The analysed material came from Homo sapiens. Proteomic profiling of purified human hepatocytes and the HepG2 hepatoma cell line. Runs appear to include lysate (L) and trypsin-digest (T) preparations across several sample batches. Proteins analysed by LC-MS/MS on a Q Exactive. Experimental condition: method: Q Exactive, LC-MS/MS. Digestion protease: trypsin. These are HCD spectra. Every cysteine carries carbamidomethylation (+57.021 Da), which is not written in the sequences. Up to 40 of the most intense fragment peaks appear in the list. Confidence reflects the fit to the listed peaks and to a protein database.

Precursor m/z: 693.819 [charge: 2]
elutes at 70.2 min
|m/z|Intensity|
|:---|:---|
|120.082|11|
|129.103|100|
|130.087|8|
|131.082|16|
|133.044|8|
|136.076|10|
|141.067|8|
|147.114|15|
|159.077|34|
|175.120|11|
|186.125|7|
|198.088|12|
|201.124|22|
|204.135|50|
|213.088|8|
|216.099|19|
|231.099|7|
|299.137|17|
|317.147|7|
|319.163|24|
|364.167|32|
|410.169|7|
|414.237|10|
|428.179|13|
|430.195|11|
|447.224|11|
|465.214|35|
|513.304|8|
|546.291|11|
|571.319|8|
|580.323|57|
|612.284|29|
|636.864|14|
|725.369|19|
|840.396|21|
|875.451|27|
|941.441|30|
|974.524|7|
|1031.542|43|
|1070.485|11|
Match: TGGTQ[Deamidated]TDLFTCGK
Est. probability: 0.99
PTMs: deamidation on Q5 | Elemental formula: C57H91N15O23S | Share of listed intensity explained: 65% | Backbone bonds with an ion: 11 of 12 | Order not shown by the fragments: T1-G2
What each peak is:
  129.103 y(1)-18
  204.135 y(2)
  465.214 y(4)
  159.077 b(2)
  364.167 y(3)
  941.441 y(8)
  612.284 y(5)
  840.396 y(7)
  216.099 b(3)
  725.369 y(6)
  299.137 b(4)-18
  131.082 a(2)
  147.114 y(1)
  428.179 b(5)-18
  198.088 b(3)-18
  120.082 F immonium
  1070.485 y(9)
  213.088 int TQ[Deamidated]-18
  141.067 b(2)-18
  130.087 y(1)-17
  133.044 C(cam) immonium
  231.099 int TQ[Deamidated]
  186.125 y(2)-18
  317.147 b(4)